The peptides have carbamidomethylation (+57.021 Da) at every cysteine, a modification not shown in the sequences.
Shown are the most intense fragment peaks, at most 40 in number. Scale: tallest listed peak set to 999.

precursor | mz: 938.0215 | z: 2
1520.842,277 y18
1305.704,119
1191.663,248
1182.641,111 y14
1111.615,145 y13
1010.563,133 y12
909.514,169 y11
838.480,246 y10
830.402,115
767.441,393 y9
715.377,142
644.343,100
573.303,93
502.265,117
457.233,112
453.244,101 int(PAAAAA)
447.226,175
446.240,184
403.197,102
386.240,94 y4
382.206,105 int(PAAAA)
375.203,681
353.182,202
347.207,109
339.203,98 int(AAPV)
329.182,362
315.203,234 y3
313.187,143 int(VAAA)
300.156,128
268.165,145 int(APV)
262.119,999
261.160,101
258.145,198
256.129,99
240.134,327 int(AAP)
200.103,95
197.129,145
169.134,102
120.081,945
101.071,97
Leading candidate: (+42.01)-VAAAPVAAATTAAPAAAAAPAK (confidence 0.90)
Mods: acetylation on the N-terminus
Chemical formula: C83H139N23O26
Explained intensity: 32%
Backbone bonds with an ion: 9 of 21
From protein: Large ribosomal subunit protein uL10 (RPLP0, P05388)
Location: 276-297
Protein's organism: Homo sapiens

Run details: Sample source (organism): Homo sapiens. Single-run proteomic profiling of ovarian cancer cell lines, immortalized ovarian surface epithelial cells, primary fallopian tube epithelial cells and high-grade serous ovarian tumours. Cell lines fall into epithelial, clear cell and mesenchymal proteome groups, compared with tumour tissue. Sample conditions: material: cell line; strain: TOV112DR. Dissociation method: HCD.